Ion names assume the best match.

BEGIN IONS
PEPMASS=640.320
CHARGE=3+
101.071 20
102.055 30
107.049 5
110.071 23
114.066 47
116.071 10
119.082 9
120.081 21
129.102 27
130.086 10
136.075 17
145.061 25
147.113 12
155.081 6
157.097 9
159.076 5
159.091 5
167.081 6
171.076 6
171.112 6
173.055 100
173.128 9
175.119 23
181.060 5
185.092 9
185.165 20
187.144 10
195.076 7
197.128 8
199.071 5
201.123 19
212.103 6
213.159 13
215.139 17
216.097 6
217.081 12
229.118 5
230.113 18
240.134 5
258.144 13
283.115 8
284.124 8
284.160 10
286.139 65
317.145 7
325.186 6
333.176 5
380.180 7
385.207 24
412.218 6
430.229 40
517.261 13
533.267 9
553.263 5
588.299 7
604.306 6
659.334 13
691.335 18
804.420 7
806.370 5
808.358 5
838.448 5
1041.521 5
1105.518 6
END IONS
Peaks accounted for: 101.07 -> Imm-Q; 102.06 -> Imm-E; 129.10 -> y1-H2O; 130.09 -> y1-NH3; 145.06 -> a1; 147.11 -> y1; 173.06 -> b1; 212.10 -> int. AAS-H2O; 230.11 -> int. AAS; 258.14 -> a2; 284.12 -> int. PGE; 286.14 -> b2; 317.15 -> int. TQS; 333.18 -> y3; 385.21 -> b3; 412.22 -> y4-H2O; 430.23 -> y4; 517.26 -> y5; 553.26 -> y11(2+); 588.30 -> y6; 659.33 -> y7; 806.37 -> y8; 1041.52 -> y11-CH4SO; 1105.52 -> y11
Likeliest peptide: (carb)-EIVLTQSPTTM(ox)AASPGEK
Match confidence: probable, 90%
Elemental formula: C80H135N21O31S
Matched intensity: 52%
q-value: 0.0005
Residues whose order the peaks leave open: L4-S7, P8-T10, G16-E17

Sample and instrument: The analysed material came from Rattus norvegicus. Conditions of this sample: method: nanoLC-MS/MS, data-dependent acquisition, label-free. The proteins underwent trypsin digestion.